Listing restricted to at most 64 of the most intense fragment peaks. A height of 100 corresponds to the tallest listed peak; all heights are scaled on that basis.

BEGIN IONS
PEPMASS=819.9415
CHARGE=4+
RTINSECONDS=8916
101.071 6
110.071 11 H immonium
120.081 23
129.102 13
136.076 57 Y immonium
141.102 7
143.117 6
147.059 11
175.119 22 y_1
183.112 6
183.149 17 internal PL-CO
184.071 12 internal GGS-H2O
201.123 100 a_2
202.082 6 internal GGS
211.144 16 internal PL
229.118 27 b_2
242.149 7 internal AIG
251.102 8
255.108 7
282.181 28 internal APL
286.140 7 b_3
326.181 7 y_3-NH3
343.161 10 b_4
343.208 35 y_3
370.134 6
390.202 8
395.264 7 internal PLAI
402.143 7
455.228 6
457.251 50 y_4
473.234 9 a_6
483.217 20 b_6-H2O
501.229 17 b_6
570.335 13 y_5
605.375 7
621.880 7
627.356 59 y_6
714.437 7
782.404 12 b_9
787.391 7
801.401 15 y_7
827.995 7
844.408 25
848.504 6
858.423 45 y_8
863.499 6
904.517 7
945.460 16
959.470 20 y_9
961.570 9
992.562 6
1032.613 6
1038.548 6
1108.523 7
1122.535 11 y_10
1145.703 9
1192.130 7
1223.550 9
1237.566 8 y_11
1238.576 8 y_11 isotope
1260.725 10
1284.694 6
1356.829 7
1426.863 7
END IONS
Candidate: DLGGSAPLAIGLSVALGHLLAIDYTGC[+71.0371]GINPAR
Conf.: low, 40%
Neutral mass: 3275.737 Da

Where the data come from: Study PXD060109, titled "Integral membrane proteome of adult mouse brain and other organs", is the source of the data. Sample species: Mus musculus. Sample details: genotype: wild type; material: heart; extract: integral membrane fraction (carbonate-extracted); time: adult. The protein sample was treated with trypsin for digestion.